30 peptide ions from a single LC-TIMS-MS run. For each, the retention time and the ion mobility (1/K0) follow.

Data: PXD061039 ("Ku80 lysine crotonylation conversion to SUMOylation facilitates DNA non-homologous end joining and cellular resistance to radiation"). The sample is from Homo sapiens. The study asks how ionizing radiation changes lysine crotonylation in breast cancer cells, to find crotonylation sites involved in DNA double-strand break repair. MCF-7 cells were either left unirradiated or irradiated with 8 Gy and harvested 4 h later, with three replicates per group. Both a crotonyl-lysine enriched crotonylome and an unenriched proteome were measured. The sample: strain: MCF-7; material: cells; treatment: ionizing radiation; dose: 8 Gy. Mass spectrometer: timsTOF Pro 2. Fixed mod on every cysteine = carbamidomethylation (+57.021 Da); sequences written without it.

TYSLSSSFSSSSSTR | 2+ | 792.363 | 23.2 min | 1.058
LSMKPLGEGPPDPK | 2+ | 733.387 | 22.8 min | 1.031
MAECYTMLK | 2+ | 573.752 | 22.8 min | 0.898
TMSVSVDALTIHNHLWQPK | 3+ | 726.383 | 49.7 min | 1.006
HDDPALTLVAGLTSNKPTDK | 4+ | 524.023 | 46.6 min | 0.810
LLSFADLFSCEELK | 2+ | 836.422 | 81.3 min | 1.077
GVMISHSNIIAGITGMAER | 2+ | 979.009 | 54.7 min | 1.202
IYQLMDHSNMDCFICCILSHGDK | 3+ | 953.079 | 73.8 min | 1.075
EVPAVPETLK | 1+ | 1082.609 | 26.6 min | 0.917
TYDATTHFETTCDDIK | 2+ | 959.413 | 21.8 min | 1.160
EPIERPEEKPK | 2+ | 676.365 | 2.9 min | 0.989
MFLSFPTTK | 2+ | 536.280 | 48.6 min | 0.878
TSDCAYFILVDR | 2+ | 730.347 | 52.9 min | 1.015
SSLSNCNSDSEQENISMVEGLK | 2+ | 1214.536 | 40.1 min | 1.259
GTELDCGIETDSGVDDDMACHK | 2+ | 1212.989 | 28.9 min | 1.274
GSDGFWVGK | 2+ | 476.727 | 24.7 min | 0.803
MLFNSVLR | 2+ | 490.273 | 43.6 min | 0.845
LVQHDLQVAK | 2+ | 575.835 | 7.9 min | 0.946
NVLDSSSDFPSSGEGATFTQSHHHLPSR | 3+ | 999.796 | 28.8 min | 1.048
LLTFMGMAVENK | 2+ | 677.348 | 57.1 min | 1.014
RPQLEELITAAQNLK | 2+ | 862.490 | 55.4 min | 1.122
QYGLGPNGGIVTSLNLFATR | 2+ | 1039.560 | 76.6 min | 1.207
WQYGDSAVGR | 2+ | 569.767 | 16.4 min | 0.895
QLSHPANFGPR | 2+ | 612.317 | 8.2 min | 0.930
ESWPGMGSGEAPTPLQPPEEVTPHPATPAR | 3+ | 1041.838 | 51.2 min | 1.045
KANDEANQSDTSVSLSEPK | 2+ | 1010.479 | 10.4 min | 1.133
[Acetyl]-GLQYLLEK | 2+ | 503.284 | 29.5 min | 0.863
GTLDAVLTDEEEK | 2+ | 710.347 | 35.5 min | 1.016
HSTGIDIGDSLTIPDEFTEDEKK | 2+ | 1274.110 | 54.3 min | 1.297
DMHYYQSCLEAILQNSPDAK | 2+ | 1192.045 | 67.4 min | 1.274